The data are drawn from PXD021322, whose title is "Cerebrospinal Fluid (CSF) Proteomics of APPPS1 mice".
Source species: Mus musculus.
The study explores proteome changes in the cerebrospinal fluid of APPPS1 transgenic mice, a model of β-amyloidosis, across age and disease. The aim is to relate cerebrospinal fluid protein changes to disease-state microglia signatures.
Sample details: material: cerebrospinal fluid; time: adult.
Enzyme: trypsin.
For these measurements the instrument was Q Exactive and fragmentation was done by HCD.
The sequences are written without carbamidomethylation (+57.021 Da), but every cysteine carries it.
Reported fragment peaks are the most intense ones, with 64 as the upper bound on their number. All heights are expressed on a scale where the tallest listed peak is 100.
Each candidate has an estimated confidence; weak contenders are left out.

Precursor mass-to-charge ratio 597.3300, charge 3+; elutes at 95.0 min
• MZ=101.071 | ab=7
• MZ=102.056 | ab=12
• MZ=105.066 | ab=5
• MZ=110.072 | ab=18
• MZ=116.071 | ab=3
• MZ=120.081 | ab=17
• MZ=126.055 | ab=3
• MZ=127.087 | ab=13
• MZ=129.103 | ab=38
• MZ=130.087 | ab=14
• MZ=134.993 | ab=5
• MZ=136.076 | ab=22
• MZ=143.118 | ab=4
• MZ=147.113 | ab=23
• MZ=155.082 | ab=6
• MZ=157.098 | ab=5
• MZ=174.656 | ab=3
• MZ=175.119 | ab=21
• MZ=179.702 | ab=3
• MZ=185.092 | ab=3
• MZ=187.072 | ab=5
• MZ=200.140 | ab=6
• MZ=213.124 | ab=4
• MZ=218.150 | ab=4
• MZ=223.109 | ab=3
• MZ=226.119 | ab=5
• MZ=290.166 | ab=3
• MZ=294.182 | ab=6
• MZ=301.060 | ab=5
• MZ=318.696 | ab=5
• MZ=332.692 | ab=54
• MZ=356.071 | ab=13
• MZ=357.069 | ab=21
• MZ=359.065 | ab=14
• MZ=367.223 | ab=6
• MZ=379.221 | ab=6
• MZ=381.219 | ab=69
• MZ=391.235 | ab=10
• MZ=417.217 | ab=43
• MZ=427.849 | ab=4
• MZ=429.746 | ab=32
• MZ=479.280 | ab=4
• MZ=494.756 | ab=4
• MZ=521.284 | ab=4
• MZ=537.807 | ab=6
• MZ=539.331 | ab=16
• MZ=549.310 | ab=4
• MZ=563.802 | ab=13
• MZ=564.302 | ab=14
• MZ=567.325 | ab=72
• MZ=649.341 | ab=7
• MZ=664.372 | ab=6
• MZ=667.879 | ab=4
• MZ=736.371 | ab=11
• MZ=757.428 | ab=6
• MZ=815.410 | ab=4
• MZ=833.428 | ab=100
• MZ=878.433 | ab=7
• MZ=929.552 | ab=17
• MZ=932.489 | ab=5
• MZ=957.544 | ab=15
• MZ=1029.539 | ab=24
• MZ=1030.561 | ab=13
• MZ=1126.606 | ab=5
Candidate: ERAPLPPPVPSQFQAR
ID confidence: 99%
Elemental formula: C81H128N24O22
Calculated monoisotopic mass: 1788.9635 Da
Mass error: +2.6 ppm
Matched intensity: 67%
Precursor neutral mass: 1788.968 Da
Peptide ends: one end was not made by the enzyme
Order not shown by the fragments: E1-L5, F13-A15
Matched peaks:
Imm-Q	101.071
a(1)	102.056
Imm-F	120.081
int PS-CO	157.098
y(1)	175.119
int PS	185.092
int PPV	294.182
b(6)++	332.692
b(7)++	381.219
int PPPV	391.235
y(7)++	417.217
b(8)++	429.746
b(9)++	479.280
y(4)	521.284
a(5)	539.331
b(5)-H2O	549.310
y(10)++	563.802
y(10)++ iso1	564.302
b(5)	567.325
y(5)	649.341
b(6)	664.372
y(6)	736.371
y(7)-H2O	815.410
y(7)	833.428
a(9)	929.552
y(8)	932.489
b(9)	957.544
y(9)	1029.539
y(10)	1126.606